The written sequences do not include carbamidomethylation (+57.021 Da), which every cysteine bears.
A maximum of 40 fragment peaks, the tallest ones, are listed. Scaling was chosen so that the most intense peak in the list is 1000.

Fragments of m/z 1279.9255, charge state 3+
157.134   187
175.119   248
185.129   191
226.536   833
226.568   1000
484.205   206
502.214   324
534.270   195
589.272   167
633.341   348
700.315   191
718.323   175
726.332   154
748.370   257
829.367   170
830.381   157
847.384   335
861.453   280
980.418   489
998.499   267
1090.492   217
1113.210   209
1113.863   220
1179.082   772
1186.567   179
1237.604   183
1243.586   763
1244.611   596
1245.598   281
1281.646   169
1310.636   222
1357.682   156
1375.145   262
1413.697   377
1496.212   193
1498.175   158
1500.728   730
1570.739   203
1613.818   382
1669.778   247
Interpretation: LADSDPTFGWEFDPETSETVISGIGGMHLDVMVER, 0.99
PTMs: none | Chemical formula: C168H253N41O58S2 | Calculated mass: 3836.7550 Da | Precursor mass error: -0.1 ppm | Share of listed intensity explained: 55% | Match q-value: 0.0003 | Residues the ladder does not order: L1-A2, D3-D5, P6-T7, G9-W10, E11-D13, P14-V20, G23-I24, G26-M27, M32-E34
Peaks accounted for: {"a2": 157.134, "y1": 175.119, "b2": 185.129, "b5-18": 484.205, "b5": 502.214, "y4": 534.270, "y5": 633.341, "b7": 700.315, "int. PTFGWE": 718.323, "y6": 748.370, "b8-18": 829.367, "b8": 847.384, "y7": 861.453, "y8": 998.499, "b10": 1090.492, "y22(2+)": 1179.082, "y10": 1186.567, "y11": 1243.586, "y13": 1413.697, "y27(2+)": 1496.212, "y14": 1500.728, "y15": 1613.818}

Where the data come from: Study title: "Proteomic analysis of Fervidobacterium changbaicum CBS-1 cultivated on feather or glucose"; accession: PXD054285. Sample organism: Fervidobacterium changbaicum. Sample conditions: strain: CBS-1; genome: CP026721. Enzyme: trypsin. Measurements were performed with Orbitrap Exploris 480 as the instrument.